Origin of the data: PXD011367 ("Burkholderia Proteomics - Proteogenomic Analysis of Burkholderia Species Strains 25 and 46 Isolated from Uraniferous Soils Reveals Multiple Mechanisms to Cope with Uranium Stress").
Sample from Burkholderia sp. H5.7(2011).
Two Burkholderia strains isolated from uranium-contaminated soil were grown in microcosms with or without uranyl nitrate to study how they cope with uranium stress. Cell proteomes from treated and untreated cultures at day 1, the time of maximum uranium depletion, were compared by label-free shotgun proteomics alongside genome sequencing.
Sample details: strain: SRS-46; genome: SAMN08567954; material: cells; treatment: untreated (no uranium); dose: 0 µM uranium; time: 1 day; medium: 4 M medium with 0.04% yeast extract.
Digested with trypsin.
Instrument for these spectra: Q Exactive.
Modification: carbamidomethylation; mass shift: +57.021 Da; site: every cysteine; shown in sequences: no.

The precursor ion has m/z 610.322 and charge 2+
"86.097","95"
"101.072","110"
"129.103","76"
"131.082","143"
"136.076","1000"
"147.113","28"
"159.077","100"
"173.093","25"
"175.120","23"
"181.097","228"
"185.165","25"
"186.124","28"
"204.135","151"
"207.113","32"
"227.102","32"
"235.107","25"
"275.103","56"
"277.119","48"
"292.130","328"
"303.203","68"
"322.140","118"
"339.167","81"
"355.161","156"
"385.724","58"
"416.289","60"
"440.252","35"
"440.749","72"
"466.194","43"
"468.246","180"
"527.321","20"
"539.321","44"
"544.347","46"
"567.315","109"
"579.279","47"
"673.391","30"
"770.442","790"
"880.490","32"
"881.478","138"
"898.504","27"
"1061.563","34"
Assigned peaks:
- y1 +K, 147.113
- y2 +G, 204.135
- y3 +V, 303.203
- y4 +L, 416.289
- y5 +Q, 544.347
- y6 +E, 673.391
- y7 +P, 770.442
- y7^2, 385.724
- y8 +Q, 898.504
- y9 +Y, 1061.563
- b2 +SA, 159.077
- b3 +Y, 322.140
- y1-18, 129.103
- y2-18, 186.124
- y5-17, 527.321
- y8-18, 880.490
- y8-17, 881.478
- y8-18^2, 440.749
- a2, 131.082
- int AY-28, 207.113
- int PE, 227.102
- int AY, 235.107
- int YQ, 292.130
- int QPE, 355.161
- int PEQL, 468.246
- int PEQLV, 567.315
- immonium L/I, 86.097
- immonium Q, 101.072
- immonium Y, 136.076
First choice: SAYQPEQLVGK, probability 99%
Modified residues: none; Molecular formula: C54H86N14O18; Calculated monoisotopic mass: 1218.6245 Da; Cleavages seen: 9 of 10; Measured neutral mass: 1218.629 Da; Residues the ladder does not order: S1-A2